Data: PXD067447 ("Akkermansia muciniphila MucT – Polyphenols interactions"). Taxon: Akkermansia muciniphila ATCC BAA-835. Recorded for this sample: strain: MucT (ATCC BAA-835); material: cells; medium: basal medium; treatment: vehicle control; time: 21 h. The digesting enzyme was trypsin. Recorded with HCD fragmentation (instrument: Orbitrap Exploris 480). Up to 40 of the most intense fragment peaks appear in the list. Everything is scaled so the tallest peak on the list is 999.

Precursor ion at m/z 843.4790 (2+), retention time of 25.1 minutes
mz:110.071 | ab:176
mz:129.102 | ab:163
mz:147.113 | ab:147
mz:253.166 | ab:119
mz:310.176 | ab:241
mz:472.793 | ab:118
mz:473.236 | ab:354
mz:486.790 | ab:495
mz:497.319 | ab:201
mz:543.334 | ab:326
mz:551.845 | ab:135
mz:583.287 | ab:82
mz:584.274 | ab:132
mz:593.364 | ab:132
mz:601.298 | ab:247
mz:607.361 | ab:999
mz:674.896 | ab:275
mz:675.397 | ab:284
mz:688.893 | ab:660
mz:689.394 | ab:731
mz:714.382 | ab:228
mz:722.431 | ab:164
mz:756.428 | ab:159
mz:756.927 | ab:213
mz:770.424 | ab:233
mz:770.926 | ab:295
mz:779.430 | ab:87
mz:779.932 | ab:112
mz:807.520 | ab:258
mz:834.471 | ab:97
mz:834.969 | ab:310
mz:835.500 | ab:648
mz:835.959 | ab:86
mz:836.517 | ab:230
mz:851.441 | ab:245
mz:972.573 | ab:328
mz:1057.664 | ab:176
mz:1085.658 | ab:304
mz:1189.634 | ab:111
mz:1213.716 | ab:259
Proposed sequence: LRLNPQIHLQYYK
P(correct): 99%
Modified residues: none
Chemical formula: C79H124N22O19
Calculated monoisotopic mass: 1684.9413 Da
Share of listed intensity explained: 74%
Cleavages seen: 8 of 12
From protein: Small ribosomal subunit protein bS6 (rpsF, B2UL25)
Location: 79-91
Species: Akkermansia muciniphila
Observed mass: 1684.943 Da
Order not shown by the fragments: L1-N4, P5-Q6
Peak labels:
- b10++, 607.361
- b11++ iso1, 689.394
- b11++, 688.893
- b8++, 486.790
- y3+, 473.236
- b8+, 972.573
- b9++, 543.334
- precursor-NH3++, 834.969
- b9+, 1085.658
- b12++ iso1, 770.926
- b10+, 1213.716
- y4+, 601.298
- y6+, 851.441
- y2+, 310.176
- b12++, 770.424
- y5+, 714.382
- b4+, 497.319
- H immonium, 110.071
- a9+, 1057.664
- b6+, 722.431
- y1-H2O+, 129.102
- y1+, 147.113
- y4-NH3+, 584.274
- b2-NH3+, 253.166
- y9+, 1189.634
- precursor-H2O++, 834.471
- y4-H2O+, 583.287